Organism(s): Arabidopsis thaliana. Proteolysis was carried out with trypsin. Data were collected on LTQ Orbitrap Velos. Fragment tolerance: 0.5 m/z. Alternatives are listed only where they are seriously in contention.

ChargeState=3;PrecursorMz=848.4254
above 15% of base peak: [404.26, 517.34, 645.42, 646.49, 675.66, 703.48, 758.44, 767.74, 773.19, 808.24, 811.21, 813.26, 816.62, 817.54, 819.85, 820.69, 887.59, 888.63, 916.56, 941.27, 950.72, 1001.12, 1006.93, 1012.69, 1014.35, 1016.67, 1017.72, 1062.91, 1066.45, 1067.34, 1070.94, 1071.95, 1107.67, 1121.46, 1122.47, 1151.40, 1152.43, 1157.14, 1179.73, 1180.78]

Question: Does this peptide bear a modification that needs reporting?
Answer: Yes, namely acetylation on K12.

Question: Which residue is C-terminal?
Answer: The residue is arginine (R).

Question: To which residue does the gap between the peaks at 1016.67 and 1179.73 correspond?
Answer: Taking the difference yields 163.06, in agreement with tyrosine (Y), residue mass 163.06.

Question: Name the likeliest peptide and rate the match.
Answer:
1. SKAEAESLYQSK(ac)YEELQITAGR 0.90

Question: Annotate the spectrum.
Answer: 404.26: y(4), 517.34: y(5), 645.42: y(6), 646.49: y(6) 13C, 675.66: y(11)²⁺, 703.48: b(7), 758.44: y(7), 816.62: b(8), 887.59: y(8), 888.63: y(8) 13C, 941.27: b(16)-H2O²⁺, 1014.35: b(17)²⁺, 1016.67: y(9), 1017.72: y(9) 13C, 1070.94: b(18)²⁺, 1107.67: b(10), 1121.46: b(19)²⁺, 1179.73: y(10), 1180.78: y(10) 13C